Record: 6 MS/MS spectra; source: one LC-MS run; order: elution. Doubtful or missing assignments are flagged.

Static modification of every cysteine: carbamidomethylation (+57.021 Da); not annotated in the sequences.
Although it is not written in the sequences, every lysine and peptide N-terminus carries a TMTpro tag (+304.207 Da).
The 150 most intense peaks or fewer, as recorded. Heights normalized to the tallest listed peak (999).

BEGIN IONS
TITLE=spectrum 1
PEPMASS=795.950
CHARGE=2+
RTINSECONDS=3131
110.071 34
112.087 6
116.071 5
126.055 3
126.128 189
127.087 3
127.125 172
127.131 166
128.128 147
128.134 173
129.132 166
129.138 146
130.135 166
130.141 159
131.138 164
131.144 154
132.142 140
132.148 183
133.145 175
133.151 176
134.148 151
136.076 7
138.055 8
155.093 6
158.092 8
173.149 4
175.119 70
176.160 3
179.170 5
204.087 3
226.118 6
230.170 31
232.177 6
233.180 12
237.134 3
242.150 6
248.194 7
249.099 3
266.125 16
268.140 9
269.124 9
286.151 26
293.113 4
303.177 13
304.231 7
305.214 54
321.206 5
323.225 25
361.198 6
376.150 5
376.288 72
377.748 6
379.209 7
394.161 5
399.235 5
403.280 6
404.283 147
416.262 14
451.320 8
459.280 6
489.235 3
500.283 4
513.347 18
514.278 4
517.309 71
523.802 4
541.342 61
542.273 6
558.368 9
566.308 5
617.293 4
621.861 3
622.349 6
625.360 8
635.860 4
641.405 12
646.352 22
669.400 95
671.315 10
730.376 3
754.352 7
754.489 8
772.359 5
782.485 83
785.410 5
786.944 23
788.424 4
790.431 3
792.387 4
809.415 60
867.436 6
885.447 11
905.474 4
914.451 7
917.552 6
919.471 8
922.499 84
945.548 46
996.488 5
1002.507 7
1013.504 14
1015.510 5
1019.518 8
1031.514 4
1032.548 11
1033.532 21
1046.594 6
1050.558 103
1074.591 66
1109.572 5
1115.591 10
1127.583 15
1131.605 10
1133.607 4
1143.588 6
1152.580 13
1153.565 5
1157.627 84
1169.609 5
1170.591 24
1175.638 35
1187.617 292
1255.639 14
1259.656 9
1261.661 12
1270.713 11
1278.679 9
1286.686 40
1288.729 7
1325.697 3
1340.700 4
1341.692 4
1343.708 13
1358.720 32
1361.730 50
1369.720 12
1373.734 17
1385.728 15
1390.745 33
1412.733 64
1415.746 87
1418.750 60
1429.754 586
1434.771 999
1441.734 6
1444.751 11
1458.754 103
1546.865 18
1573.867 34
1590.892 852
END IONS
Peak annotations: 175.119 y1; 303.177 y2; 416.262 y3; 517.309 y4; 646.352 y5; 809.415 y6; 922.499 y7; 1050.558 y8; 1187.617 y9; 404.283 b1; 541.342 b2; 669.400 b3; 782.485 b4; 945.548 b5; 1074.591 b6; 1175.638 b7; 1288.729 b8; 158.092 y1-NH3; 286.151 y2-NH3; 399.235 y3-NH3; 500.283 y4-NH3; 792.387 y6-NH3; 905.474 y7-NH3; 1032.548 y8-H2O; 1033.532 y8-NH3; 1169.609 y9-H2O; 1170.591 y9-NH3; 1157.627 b7-H2O; 1270.713 b8-H2O; 635.860 b8-H2O++; 376.288 a1; 513.347 a2; 641.405 a3; 754.489 a4; 917.552 a5; 1046.594 a6; 786.944 prec-H2O++; 1590.892 prec; 376.150 int YET-H2O; 379.209 int HQL; 394.161 int YET; 542.273 int HQLY; 110.071 imm H; 112.087 imm R-NH3; 136.076 imm Y; 305.214 whole tag; 126.128 tag reporter; 127.125 tag reporter; 127.131 tag reporter; 128.128 tag reporter; 128.134 tag reporter; 129.132 tag reporter; 129.138 tag reporter; 130.135 tag reporter; 130.141 tag reporter; 131.138 tag reporter; 131.144 tag reporter; 132.142 tag reporter; 132.148 tag reporter; 133.145 tag reporter; 133.151 tag reporter; 134.148 tag reporter
Interpretation: VHQLYETIQR
Assignment confidence: almost certain, 99%

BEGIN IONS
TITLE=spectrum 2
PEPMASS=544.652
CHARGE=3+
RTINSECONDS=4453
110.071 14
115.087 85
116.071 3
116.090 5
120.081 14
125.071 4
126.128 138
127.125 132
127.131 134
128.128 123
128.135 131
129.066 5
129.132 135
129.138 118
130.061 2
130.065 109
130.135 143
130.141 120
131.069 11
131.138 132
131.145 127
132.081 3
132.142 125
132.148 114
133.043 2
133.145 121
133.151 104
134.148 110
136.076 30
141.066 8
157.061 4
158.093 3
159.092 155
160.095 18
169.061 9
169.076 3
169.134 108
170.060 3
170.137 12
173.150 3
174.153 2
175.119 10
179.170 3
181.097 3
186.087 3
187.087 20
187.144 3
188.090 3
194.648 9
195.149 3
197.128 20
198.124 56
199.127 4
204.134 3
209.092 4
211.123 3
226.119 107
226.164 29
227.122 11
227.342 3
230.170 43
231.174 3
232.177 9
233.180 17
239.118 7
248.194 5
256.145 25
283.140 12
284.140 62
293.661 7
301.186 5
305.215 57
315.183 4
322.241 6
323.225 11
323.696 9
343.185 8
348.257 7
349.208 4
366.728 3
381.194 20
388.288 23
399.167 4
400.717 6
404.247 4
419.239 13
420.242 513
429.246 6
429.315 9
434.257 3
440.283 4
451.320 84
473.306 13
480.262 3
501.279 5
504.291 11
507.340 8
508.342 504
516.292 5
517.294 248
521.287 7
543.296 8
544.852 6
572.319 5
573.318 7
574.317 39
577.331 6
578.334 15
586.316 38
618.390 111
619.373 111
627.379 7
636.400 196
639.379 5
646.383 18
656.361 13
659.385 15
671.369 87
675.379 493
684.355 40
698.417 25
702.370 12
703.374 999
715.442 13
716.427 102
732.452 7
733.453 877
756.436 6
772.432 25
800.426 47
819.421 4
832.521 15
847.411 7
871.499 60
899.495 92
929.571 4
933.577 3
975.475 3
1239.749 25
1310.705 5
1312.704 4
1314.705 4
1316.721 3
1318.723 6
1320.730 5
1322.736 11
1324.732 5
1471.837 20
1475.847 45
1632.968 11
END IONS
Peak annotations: 451.320 y1; 226.164 y1++; 508.342 y2; 636.400 y3; 733.453 y4; 832.521 y5; 929.571 y6; 420.242 b1; 517.294 b2; 703.374 b3; 800.426 b4; 899.495 b5; 618.390 y3-H2O; 619.373 y3-NH3; 715.442 y4-H2O; 716.427 y4-NH3; 675.379 a3; 772.432 a4; 871.499 a5; 158.093 int QG-CO; 169.134 int PV-CO; 186.087 int QG; 197.128 int PV; 198.124 int PQ-CO; 226.119 int PQ; 256.145 int PW-CO; 283.140 int PQG; 284.140 int PW; 381.194 int PWP; 480.262 int PWPV; 159.092 imm W; 305.215 whole tag; 126.128 tag reporter; 127.125 tag reporter; 127.131 tag reporter; 128.128 tag reporter; 128.135 tag reporter; 129.132 tag reporter; 129.138 tag reporter; 130.135 tag reporter; 130.141 tag reporter; 131.138 tag reporter; 131.145 tag reporter; 132.142 tag reporter; 132.148 tag reporter; 133.145 tag reporter; 133.151 tag reporter; 134.148 tag reporter; 160.095 imm W M+1; 170.137 int PV-CO M+1; 199.127 int PQ-CO M+1; 227.122 int PQ M+1
Interpretation: DPWPVPQGK
Assignment confidence: almost certain, 99%

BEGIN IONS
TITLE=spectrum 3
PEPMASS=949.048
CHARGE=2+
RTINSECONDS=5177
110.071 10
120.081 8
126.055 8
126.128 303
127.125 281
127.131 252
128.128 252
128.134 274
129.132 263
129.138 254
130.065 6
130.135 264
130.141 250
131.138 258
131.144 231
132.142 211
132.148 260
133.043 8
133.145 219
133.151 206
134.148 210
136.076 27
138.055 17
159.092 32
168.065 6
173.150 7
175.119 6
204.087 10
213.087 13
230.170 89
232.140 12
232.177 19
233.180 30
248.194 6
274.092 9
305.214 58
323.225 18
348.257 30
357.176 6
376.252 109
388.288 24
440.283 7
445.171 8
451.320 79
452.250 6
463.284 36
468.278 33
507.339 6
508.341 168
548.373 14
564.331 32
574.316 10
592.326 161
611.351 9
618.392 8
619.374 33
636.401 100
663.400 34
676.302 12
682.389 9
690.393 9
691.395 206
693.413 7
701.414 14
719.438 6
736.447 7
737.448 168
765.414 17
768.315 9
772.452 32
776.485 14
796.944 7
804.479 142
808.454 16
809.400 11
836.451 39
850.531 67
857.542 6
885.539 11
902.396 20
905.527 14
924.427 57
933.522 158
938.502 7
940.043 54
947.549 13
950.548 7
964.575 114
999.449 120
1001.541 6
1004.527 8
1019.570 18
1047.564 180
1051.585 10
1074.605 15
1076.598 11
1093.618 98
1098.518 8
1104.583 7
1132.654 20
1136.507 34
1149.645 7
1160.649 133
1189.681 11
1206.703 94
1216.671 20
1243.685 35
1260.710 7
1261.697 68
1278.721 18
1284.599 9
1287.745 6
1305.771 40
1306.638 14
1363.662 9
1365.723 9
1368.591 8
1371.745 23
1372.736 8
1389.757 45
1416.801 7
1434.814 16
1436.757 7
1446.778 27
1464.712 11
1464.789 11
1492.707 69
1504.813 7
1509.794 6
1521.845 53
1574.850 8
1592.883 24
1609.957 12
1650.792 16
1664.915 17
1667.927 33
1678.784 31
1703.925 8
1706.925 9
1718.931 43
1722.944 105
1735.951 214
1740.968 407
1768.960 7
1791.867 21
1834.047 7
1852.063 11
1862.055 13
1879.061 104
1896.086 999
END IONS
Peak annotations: 451.320 y1; 508.341 y2; 636.401 y3; 737.448 y4; 850.531 y5; 964.575 y6; 1093.618 y7; 1206.703 y8; 1305.771 y9; 1434.814 y10; 1521.845 y11; 376.252 b1; 463.284 b2; 592.326 b3; 691.395 b4; 804.479 b5; 933.522 b6; 1047.564 b7; 1160.649 b8; 1261.697 b9; 1389.757 b10; 1446.778 b11; 618.392 y3-H2O; 619.374 y3-NH3; 719.438 y4-H2O; 1076.598 y7-NH3; 1189.681 y8-NH3; 1416.801 y10-H2O; 1504.813 y11-NH3; 574.316 b3-H2O; 1243.685 b9-H2O; 1371.745 b10-H2O; 348.257 a1; 564.331 a3; 663.400 a4; 776.485 a5; 905.527 a6; 1019.570 a7; 1132.654 a8; 940.043 prec-H2O++; 357.176 int LEN; 305.214 whole tag; 126.128 tag reporter; 127.125 tag reporter; 127.131 tag reporter; 128.128 tag reporter; 128.134 tag reporter; 129.132 tag reporter; 129.138 tag reporter; 130.135 tag reporter; 130.141 tag reporter; 131.138 tag reporter; 131.144 tag reporter; 132.142 tag reporter; 132.148 tag reporter; 133.145 tag reporter; 133.151 tag reporter; 134.148 tag reporter
Interpretation: ASEVLENLTQGK
Assignment confidence: almost certain, 99%

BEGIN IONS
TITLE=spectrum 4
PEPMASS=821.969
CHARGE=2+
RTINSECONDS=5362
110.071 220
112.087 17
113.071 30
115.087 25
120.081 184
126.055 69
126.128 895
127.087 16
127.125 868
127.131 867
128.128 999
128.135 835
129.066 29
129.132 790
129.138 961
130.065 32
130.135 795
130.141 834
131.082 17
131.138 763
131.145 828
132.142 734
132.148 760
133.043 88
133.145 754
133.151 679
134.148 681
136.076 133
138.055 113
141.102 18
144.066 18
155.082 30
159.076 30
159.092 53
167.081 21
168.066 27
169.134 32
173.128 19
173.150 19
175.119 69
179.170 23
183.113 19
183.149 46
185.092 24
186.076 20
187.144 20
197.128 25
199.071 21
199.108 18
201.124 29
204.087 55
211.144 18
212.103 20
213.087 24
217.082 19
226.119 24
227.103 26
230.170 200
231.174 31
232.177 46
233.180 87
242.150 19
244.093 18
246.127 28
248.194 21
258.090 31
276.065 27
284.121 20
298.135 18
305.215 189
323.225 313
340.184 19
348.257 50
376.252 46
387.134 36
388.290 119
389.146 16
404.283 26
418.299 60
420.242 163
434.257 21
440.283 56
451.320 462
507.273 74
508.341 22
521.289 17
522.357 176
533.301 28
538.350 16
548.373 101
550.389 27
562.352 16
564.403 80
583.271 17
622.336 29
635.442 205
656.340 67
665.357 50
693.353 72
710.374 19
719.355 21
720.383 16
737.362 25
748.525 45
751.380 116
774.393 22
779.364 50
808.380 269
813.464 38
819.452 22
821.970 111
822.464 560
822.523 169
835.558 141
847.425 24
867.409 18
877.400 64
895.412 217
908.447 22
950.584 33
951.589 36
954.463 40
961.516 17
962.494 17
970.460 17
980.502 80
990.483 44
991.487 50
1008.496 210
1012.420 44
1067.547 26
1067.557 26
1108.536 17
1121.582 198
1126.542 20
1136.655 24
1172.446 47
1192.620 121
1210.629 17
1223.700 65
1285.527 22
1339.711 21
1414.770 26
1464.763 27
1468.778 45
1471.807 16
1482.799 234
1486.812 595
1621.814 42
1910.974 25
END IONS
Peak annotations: 451.320 y1; 522.357 y2; 635.442 y3; 748.525 y4; 835.558 y5; 950.584 y6; 1136.655 y7; 1223.700 y8; 420.242 b1; 507.273 b2; 693.353 b3; 808.380 b4; 895.412 b5; 1008.496 b6; 1121.582 b7; 1192.620 b8; 877.400 b5-H2O; 990.483 b6-H2O; 665.357 a3; 980.502 a6; 821.970 prec++; 389.146 int SWD; 159.092 imm W; 305.215 whole tag; 126.128 tag reporter; 127.125 tag reporter; 127.131 tag reporter; 128.128 tag reporter; 128.135 tag reporter; 129.132 tag reporter; 129.138 tag reporter; 130.135 tag reporter; 130.141 tag reporter; 131.138 tag reporter; 131.145 tag reporter; 132.142 tag reporter; 132.148 tag reporter; 133.145 tag reporter; 133.151 tag reporter; 134.148 tag reporter; 951.589 y6 M+1; 991.487 b6-H2O M+1
Interpretation: DSWDSILAK
Assignment confidence: almost certain, 99%

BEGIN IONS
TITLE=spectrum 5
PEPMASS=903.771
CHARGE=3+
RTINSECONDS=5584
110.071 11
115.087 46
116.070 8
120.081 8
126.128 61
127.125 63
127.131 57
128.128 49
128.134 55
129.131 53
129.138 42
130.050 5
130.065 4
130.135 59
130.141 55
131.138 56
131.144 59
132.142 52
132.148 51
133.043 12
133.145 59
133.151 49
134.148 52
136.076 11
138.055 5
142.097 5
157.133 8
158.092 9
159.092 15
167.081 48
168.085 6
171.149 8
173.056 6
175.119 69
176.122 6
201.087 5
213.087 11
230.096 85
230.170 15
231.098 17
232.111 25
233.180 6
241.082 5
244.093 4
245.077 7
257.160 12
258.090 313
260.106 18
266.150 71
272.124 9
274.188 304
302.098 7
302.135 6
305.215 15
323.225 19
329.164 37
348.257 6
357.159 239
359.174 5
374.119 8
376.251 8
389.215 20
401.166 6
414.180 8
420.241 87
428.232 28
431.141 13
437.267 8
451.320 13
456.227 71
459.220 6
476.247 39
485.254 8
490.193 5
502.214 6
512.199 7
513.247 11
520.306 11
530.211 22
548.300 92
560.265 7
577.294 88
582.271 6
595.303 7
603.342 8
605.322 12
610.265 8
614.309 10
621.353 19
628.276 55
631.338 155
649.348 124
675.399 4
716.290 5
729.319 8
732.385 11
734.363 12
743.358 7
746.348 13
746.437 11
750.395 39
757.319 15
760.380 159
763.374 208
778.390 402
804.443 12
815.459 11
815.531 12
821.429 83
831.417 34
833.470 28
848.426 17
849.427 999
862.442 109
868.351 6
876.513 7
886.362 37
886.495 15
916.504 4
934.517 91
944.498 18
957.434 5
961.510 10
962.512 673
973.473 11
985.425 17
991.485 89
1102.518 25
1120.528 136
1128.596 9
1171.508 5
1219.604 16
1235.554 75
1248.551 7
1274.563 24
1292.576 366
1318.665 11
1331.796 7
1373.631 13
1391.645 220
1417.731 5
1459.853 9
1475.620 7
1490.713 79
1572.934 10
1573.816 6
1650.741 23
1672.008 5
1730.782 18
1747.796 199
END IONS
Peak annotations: 175.119 y1; 274.188 y2; 389.215 y3; 476.247 y4; 577.294 y5; 763.374 y6; 862.442 y7; 991.485 y8; 1120.528 y9; 1235.554 y10; 1292.576 y11; 1391.645 y12; 1490.713 y13; 1650.741 y14; 1747.796 y15; 420.241 b1; 548.300 b2; 649.348 b3; 778.390 b4; 849.427 b5; 962.512 b6; 1219.604 b8; 1318.665 b9; 1417.731 b10; 158.092 y1-NH3; 257.160 y2-NH3; 459.220 y4-NH3; 560.265 y5-NH3; 746.348 y6-NH3; 973.473 y8-H2O; 1102.518 y9-H2O; 1274.563 y11-H2O; 1373.631 y12-H2O; 1730.782 y15-NH3; 631.338 b3-H2O; 760.380 b4-H2O; 831.417 b5-H2O; 944.498 b6-H2O; 520.306 a2; 621.353 a3; 750.395 a4; 821.429 a5; 934.517 a6; 173.056 int GD; 201.087 int EA; 213.087 int TE-H2O; 230.096 int PC-CO; 231.098 int TE; 232.111 int CV-CO; 245.077 int DE; 258.090 int PC; 260.106 int CV; 272.124 int VGD; 302.098 int GDE; 302.135 int TEA; 357.159 int PCV; 359.174 int CVV; 374.119 int DEE; 401.166 int VGDE; 431.141 int GDEE; 456.227 int PCVV; 490.193 int WTSD; 513.247 int PCVVG; 628.276 int PCVVGD; 133.043 imm C(cam); 159.092 imm W; 305.215 whole tag; 126.128 tag reporter; 127.125 tag reporter; 127.131 tag reporter; 128.128 tag reporter; 128.134 tag reporter; 129.131 tag reporter; 129.138 tag reporter; 130.135 tag reporter; 130.141 tag reporter; 131.138 tag reporter; 131.144 tag reporter; 132.142 tag reporter; 132.148 tag reporter; 133.145 tag reporter; 133.151 tag reporter; 134.148 tag reporter; 176.122 y1 M+1
Interpretation: DQTEAIPCVVGDEEVWTSDVR
Assignment confidence: almost certain, 99%

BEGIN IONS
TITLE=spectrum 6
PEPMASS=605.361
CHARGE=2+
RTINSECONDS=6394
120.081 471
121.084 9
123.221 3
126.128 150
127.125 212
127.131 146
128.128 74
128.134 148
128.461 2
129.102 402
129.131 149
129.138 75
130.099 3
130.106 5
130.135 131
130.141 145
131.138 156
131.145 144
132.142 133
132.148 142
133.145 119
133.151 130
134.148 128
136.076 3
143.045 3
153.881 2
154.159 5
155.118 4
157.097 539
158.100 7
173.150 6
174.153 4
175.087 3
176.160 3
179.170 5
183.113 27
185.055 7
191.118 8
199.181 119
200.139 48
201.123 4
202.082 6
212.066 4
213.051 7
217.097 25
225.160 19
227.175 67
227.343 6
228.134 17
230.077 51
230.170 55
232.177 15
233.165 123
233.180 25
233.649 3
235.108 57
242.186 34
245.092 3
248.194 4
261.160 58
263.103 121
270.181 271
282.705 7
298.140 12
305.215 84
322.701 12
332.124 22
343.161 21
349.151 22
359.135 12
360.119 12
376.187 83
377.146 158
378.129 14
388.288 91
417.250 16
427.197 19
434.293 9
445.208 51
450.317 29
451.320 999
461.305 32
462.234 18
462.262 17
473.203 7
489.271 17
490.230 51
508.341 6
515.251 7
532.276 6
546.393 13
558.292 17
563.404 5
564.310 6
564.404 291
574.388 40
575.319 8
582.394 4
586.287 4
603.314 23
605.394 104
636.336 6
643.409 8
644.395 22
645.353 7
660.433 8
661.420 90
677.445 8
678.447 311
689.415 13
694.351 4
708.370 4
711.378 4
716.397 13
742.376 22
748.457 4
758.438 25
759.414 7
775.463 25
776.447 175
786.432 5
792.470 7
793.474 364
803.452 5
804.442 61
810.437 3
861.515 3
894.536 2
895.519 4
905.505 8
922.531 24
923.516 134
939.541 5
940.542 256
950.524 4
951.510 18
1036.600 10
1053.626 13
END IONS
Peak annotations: 417.250 y3; 532.276 y4; 645.353 y5; 758.438 y6; 678.447 b3; 793.474 b4; 515.251 y4-NH3; 660.433 b3-H2O; 775.463 b4-H2O; 120.081 imm F; 305.215 whole tag; 126.128 tag reporter; 127.125 tag reporter; 127.131 tag reporter; 128.128 tag reporter; 128.134 tag reporter; 129.131 tag reporter; 129.138 tag reporter; 130.135 tag reporter; 130.141 tag reporter; 131.138 tag reporter; 131.145 tag reporter; 132.142 tag reporter; 132.148 tag reporter; 133.145 tag reporter; 133.151 tag reporter; 134.148 tag reporter; 121.084 imm F M+1
Interpretation: FLLDLER
Assignment confidence: more likely than not, 75%
Next best: something else - less likely, 25%

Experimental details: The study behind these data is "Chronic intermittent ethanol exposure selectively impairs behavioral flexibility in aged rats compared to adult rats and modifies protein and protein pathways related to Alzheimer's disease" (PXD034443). Species: Rattus norvegicus. Recorded for this sample: material: hippocampus; time: young adult (8 weeks old at start); tmt mix: ethanol gavage and water gavage rats; fraction: 6. Digestion: trypsin. MS/MS acquired on Q Exactive HF.